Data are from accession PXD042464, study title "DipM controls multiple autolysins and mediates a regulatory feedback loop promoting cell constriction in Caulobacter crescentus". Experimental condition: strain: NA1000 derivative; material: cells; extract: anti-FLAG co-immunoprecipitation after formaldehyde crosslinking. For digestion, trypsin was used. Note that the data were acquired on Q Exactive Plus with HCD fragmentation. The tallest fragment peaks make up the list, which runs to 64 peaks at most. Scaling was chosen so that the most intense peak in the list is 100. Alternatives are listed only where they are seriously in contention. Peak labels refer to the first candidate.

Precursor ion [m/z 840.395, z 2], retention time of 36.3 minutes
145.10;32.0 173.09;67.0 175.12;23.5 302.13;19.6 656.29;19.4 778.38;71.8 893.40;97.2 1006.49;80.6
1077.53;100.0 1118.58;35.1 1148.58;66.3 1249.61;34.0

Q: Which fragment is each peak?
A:
- 175.12: y1 +R
- 778.38: y6
- 893.40: y7 +D
- 1006.49: y8 +I
- 1077.53: y9 +A
- 1148.58: y10 +A
- 1249.61: y11 +T
- 173.09: b2 +TA
- 302.13: b3 +E
- 656.29: b7-H2O
- 145.10: a2

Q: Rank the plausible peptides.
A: TAEETAAIDQAFQER
Assignment confidence: 0.99